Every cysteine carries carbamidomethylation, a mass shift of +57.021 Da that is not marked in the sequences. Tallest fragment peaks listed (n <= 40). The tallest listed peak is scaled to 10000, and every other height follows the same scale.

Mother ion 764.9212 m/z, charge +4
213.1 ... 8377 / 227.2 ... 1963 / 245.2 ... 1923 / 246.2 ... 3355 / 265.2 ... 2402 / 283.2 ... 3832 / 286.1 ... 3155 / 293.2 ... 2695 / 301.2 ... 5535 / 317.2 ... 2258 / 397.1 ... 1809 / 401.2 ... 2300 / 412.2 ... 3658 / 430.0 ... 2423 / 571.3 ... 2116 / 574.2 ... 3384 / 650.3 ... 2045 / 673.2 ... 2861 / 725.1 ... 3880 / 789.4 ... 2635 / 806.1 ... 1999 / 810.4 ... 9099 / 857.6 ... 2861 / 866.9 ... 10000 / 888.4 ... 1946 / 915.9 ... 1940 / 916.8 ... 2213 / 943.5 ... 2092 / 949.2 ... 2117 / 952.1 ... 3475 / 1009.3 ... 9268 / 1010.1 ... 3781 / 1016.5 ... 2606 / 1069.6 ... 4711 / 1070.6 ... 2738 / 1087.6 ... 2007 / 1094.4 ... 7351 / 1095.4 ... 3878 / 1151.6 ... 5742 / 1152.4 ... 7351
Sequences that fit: {"VIEDGQLDGIDAVIGLHNKPDIAVGTVGLK": "90%"}
Elemental formula: C135H226N36O44 | Calculated monoisotopic mass: 3055.6554 Da | Intensity explained: 51% | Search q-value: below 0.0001 | Source protein: N-acetyl-L-cysteine deacetylase (sndA, O34980) | Protein positions: 172-201 | Species: Bacillus subtilis | Stretches of unproven order: V1-I2, E3-Q6, G9-I10, D11-A12, G15-L16, H17-K19, P20-D21, I22-V24, G25-V27, G28-K30
Peak annotations:
- 213.1: b2+
- 317.2: y3+
- 574.2: y6+
- 673.2: y7+ or y20+++
- 725.1: y14++
- 806.1: y24+++
- 810.4: y16++
- 857.6: y9+
- 866.9: y17++
- 915.9: y18++
- 1009.3: y20++
- 1069.6: y11+
- 1070.6: y11+ iso1
- 1094.4: y22++
- 1151.6: y23++

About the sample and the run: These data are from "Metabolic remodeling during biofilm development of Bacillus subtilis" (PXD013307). Organism: Bacillus subtilis subsp. subtilis NCIB 3610 = ATCC 6051 = DSM 10. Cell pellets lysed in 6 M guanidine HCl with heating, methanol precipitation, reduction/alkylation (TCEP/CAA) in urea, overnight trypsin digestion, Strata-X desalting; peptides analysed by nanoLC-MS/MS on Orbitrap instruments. The sample: strain: NCIB 3610; material: pellicle biofilm cells; time: 32 h. Protein digestion was performed with trypsin. The technique used to fragment the peptides was HCD. Fragment masses are of low resolution, good to about 0.5 m/z.